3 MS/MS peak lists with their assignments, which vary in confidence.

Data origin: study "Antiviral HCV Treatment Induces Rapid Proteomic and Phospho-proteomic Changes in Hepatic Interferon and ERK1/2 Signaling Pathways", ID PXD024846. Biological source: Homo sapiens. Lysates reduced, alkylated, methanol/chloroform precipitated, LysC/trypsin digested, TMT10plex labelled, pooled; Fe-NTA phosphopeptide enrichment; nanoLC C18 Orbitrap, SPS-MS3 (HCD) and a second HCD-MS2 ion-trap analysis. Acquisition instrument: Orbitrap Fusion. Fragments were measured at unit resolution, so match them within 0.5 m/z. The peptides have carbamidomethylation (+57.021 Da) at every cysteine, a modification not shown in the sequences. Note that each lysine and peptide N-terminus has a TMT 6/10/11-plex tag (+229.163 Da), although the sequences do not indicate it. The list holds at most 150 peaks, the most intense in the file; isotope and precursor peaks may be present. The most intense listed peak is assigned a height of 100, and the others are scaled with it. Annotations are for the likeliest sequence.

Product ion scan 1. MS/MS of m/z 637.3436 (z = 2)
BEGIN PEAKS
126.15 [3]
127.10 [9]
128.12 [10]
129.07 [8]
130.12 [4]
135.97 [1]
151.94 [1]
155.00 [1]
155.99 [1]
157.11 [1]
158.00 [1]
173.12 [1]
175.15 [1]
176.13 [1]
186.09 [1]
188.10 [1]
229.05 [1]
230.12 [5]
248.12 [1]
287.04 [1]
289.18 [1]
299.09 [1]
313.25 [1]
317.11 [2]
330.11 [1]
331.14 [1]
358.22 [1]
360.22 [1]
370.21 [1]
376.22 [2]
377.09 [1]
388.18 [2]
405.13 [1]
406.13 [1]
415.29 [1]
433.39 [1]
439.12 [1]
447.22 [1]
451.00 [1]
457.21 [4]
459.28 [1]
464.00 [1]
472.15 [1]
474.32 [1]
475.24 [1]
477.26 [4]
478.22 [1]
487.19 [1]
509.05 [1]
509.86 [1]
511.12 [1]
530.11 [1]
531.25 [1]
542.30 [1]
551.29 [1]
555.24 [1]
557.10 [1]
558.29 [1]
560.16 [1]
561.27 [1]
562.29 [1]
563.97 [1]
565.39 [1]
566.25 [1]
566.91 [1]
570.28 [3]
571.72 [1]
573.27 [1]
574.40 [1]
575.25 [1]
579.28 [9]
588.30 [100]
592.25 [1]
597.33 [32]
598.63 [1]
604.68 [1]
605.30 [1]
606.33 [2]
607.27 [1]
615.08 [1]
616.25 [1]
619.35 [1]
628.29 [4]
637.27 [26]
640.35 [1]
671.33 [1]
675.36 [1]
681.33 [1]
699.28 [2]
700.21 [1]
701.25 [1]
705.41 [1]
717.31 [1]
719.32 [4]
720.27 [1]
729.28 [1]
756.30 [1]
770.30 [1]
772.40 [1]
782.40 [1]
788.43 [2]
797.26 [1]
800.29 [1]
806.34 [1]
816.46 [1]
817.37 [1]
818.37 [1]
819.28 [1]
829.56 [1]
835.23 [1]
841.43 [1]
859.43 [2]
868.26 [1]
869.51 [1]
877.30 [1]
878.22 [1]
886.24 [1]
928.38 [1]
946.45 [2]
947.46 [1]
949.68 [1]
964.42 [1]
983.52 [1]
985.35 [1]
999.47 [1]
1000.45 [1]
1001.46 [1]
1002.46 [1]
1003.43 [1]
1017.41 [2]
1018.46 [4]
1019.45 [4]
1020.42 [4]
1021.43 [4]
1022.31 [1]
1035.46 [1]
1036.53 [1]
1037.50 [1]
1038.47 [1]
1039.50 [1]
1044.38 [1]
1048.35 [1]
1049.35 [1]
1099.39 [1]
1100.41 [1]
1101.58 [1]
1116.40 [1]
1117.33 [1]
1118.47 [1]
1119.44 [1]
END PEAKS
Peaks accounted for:
- 317.11: b1
- 376.22: y1
- 377.09: y1 iso1
- 388.18: b2
- 457.21: b3-H3PO4
- 477.26: y2
- 478.22: y2 iso1
- 570.28: b4-H3PO4
- 588.30: p-H3PO4^2+
- 628.29: p-H2O^2+
- 719.32: y4
- 720.27: y4 iso1
- 788.43: y5-H3PO4
Best match: SAS(ph)LETK, 99%

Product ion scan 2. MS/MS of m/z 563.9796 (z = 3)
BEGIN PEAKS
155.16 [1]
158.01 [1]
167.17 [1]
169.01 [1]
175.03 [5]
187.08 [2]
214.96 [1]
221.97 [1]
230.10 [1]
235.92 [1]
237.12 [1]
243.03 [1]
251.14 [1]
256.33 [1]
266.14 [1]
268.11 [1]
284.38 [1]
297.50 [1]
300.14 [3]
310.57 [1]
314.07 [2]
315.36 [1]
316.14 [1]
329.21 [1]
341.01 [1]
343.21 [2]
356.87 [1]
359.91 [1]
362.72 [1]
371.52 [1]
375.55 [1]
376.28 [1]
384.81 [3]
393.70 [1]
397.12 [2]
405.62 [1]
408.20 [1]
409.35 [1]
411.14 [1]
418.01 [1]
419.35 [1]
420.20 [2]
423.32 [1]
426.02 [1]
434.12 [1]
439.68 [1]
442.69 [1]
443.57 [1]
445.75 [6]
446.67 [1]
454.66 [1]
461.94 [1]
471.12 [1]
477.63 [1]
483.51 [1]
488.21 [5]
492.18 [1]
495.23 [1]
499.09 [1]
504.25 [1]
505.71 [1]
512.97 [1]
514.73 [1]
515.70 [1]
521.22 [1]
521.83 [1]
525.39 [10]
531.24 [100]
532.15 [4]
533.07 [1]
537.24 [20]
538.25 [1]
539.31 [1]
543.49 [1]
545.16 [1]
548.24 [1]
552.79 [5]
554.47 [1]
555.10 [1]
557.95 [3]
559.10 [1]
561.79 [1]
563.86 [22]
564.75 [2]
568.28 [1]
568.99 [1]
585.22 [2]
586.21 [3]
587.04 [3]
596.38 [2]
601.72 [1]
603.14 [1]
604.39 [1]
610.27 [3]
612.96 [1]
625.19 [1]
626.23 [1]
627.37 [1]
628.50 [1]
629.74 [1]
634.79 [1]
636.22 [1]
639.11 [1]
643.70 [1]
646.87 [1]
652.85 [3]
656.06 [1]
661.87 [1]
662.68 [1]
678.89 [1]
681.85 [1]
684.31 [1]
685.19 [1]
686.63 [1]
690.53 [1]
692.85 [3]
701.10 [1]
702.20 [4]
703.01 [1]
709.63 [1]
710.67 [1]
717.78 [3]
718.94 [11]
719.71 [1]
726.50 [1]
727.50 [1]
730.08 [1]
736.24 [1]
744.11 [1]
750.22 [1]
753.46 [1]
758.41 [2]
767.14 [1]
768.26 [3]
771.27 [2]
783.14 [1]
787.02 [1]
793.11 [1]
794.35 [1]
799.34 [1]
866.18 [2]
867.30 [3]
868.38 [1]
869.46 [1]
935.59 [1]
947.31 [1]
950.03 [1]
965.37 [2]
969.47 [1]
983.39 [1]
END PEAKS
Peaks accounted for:
- 175.03: y1
- 314.07: b3^2+
- 445.75: b6-H3PO4^2+
- 488.21: y4
- 531.24: p-H3PO4^3+
- 552.79: b8-H3PO4^2+
- 557.95: p-H2O^3+
- 586.21: y5-NH3
- 596.38: b9-H3PO4^2+
- 652.85: b10-H3PO4^2+
- 692.85: b10-H2O^2+
- 771.27: y7-H3PO4
- 965.37: y9-H3PO4
Best match: LQRPPS(ph)VDSIIR, 99%

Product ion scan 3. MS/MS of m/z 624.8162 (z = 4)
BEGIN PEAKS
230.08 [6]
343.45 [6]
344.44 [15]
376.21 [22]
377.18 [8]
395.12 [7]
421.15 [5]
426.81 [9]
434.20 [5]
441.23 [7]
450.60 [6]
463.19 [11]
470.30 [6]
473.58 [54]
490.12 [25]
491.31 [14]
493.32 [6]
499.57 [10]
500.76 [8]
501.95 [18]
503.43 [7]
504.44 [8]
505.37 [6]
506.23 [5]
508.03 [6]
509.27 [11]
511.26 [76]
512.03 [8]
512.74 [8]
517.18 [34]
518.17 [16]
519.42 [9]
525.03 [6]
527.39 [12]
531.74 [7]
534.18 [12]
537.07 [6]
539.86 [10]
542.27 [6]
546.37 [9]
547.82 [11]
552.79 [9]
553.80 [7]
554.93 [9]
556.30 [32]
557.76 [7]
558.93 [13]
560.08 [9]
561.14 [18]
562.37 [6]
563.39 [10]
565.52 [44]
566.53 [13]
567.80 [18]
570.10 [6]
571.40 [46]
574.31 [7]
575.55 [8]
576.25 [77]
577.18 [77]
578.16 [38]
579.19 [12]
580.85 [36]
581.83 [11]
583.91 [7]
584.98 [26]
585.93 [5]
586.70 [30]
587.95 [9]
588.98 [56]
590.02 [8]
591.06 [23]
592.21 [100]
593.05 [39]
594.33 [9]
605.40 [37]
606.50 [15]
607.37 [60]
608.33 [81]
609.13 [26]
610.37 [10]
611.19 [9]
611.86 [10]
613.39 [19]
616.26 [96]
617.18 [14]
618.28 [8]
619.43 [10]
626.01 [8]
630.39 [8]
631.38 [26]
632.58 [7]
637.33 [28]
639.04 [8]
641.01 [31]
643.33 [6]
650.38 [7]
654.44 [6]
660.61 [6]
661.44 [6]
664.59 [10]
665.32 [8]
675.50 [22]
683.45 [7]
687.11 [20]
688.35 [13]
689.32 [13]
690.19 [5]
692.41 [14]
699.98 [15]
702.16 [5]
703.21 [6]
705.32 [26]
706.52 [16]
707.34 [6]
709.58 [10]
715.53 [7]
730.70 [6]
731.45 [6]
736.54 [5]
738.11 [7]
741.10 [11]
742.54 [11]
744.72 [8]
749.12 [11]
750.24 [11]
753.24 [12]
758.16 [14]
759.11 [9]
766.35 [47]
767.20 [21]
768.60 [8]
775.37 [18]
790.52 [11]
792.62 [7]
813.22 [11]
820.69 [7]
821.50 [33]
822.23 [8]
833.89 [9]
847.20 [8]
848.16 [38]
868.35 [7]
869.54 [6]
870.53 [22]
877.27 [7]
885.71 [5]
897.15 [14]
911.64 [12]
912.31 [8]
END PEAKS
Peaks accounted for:
- 376.21: a2
- 490.12: y4
- 517.18: b3
- 577.18: y5
- 578.16: y5 iso1
- 641.01: b14^3+
- 705.32: y6
- 709.58: b11-H3PO4^2+
- 868.35: y7
- 911.64: b14-H3PO4^2+
Best match: SSILQHERPAS(ph)LYQSSIDR, 60%; or SS(ph)ILQHERPASLYQSSIDR, 20%; or S(ph)SILQHERPASLYQSSIDR, 10%; or SSILQHERPASLY(ph)QSSIDR, 5%
These differ only in where the modification sits.